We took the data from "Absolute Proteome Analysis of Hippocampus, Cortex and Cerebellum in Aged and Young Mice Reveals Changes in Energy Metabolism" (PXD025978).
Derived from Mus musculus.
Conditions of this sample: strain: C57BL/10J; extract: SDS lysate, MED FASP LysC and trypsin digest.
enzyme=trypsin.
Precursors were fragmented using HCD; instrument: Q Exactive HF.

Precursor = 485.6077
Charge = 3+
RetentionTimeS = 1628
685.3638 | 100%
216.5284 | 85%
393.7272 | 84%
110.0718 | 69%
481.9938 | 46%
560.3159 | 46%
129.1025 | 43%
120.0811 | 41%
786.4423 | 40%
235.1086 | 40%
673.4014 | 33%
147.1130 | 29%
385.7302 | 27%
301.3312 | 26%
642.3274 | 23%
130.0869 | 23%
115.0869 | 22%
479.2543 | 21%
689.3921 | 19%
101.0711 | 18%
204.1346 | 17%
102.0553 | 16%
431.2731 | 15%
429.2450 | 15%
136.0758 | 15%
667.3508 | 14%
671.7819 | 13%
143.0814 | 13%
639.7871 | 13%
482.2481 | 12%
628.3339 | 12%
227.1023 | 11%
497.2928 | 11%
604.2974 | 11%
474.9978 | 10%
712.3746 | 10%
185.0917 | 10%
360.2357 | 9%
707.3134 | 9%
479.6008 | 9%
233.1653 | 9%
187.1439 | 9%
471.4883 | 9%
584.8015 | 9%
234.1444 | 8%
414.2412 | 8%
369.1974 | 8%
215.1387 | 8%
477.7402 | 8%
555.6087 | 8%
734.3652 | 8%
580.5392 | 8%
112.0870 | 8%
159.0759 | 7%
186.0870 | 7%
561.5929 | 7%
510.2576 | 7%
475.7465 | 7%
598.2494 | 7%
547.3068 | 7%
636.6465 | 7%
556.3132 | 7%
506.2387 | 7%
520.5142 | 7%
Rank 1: ELRASAGPLEQRK
Conf.: 0.99
Other contenders: none
Modified residues: none
Molecular formula: C61H107N21O20
Calculated mass: 1453.8001 Da
Precursor mass error: +0.8 ppm
Explained intensity: 31%
Backbone bonds with an ion: 6 of 12
Species: Mus musculus
Neutral mass: 1453.801 Da
Assignments:
- 147.11: y1 +K
- 431.27: y3 +QR
- 560.32: y4 +E
- 673.40: y5 +L
- 385.73: y6^2 +P
- 414.24: y7^2 +G
- 685.36: b7
- 129.10: y1-H2O
- 130.09: y1-NH3
- 667.35: b7-H2O
- 102.06: a1
- 215.14: a2
- 479.60: precursor-H2O^3
- 101.07: imm Q
- 112.09: imm R-NH3